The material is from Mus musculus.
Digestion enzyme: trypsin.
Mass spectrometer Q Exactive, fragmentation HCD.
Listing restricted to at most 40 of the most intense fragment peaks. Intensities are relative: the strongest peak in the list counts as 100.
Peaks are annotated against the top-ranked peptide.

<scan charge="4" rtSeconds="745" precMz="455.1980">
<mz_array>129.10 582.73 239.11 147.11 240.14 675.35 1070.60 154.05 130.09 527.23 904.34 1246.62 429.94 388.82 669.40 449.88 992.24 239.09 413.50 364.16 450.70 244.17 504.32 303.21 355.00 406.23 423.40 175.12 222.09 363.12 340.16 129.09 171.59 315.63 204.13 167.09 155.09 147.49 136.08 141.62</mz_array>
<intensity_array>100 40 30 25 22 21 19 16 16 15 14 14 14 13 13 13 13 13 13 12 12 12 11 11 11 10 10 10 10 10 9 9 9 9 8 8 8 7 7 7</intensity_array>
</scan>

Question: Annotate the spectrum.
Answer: 147.11 y1, 204.13 y2, 364.16 y3, 904.34 y7, 582.73 y9^2, 388.82 y9^3, 527.23 y13^3, 239.11 b2, 340.16 b3, 129.10 y1-H2O, 130.09 y1-NH3, 450.70 precursor-H2O^4, 136.08 immonium Y

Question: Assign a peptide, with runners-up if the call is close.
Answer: THTGEKPYEC(cam)NHC(cam)GK
Estimated confidence: 99%
Runners-up: none

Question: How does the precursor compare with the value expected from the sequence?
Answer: theoretical_mz=455.1978; error=+0.4 ppm.

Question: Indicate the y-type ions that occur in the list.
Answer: y1, y2, y3, y7, y9 and y13.

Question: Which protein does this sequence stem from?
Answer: Myocardial ischemic preconditioning up-regulated protein 1 (BC024063, A0A1W2P7G7), residues 351 to 365 (not unique: other genes encoding it, 10).